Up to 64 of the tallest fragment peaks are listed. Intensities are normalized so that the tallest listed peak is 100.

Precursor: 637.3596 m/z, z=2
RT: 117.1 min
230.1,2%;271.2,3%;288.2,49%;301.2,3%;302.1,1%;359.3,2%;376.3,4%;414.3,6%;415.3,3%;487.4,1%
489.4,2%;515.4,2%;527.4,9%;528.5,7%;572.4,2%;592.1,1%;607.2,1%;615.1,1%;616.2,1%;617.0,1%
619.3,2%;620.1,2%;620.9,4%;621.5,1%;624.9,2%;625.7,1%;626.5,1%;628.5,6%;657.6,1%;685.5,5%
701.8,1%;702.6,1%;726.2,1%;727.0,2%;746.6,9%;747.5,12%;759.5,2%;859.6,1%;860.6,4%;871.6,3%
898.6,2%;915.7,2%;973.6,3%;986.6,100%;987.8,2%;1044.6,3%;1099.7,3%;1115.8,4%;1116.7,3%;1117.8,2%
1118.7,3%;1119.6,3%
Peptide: (tmt)-EGVGLWDIR, probability 99%
Modifications: a TMT 6/10/11-plex tag on the N-terminus; Theoretical neutral mass: 1272.7029 Da; Precursor mass error: +1.4 ppm; Intensity explained: 59%; Cleavages seen: 6 of 8; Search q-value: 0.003; Source protein: DDB1- and CUL4-associated factor 5 (DCAF5, Q96JK2); Protein positions: 210-218; Taxon: Homo sapiens; Precursor neutral mass: 1272.705 Da; Order taken from the database: G2-V3, L5-W6
Peak assignments:
ion	m/z
y(2)-NH3	271.2
y(2)	288.2
b(3)	515.4
b(4)	572.4
parent-H2O(2+)	628.5
y(6)	759.5
b(6)	871.6
y(8)	915.7
b(7)	986.6
b(7) M+1	987.8
b(8)	1099.7

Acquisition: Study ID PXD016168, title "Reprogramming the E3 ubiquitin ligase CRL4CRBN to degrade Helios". The sample material stems from Homo sapiens. The digesting enzyme was trypsin. Spectra from Orbitrap Fusion Lumos, fragmentation method CID. Fragment tolerance: 0.5 m/z.